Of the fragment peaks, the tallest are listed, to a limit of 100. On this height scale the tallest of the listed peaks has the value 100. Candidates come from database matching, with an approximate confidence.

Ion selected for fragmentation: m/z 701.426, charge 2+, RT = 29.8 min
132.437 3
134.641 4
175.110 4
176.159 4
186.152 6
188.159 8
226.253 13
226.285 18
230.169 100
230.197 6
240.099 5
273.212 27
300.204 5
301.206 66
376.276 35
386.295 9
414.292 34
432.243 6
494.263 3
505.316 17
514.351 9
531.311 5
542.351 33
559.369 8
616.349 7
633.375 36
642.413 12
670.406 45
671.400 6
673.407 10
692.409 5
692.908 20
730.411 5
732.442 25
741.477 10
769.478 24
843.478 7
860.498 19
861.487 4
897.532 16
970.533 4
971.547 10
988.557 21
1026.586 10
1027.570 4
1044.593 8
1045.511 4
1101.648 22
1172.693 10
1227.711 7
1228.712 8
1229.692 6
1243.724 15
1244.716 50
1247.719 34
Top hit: [+229.1629]-ALQQVQEK[+229.1629], 0.99
Modifications: a TMT 6/10/11-plex tag on the N-terminus and a TMT 6/10/11-plex tag on K8 | Formula: C56[13C]8H110N14[15N]2O18 | Intensity explained: 70% | Bond coverage: 7 of 7 | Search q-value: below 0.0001 | Organism: Homo sapiens
Ion assignments: tag ion = 230.169, b1 = 301.206, b4 = 670.406, y3 = 633.375, y1 = 376.276, b2 = 414.292, b3 = 542.351, a1 = 273.212, y4 = 732.442, b5 = 769.478, y7 = 1101.648, y6 = 988.557, prec-NH3^2+ = 692.908, y5 = 860.498, y2 = 505.316, b6 = 897.532, a4 = 642.413, b7 = 1026.586, y6-NH3 = 971.547, a5 = 741.477, a3 = 514.351, a2 = 386.295, y3-NH3 = 616.349, y5-NH3 = 843.478, prec-H2O^2+ = 692.409, y6-H2O = 970.533

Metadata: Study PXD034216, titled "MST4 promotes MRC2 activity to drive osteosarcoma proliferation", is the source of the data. Sample organism: Homo sapiens. Recorded for this sample: strain: SaOS-2; material: osteosarcoma cells; tmt mix: MST4 overexpression and empty vector control, three replicates each. The digestion used trypsin. The instrument in this experiment was Orbitrap Fusion; ions were fragmented by HCD.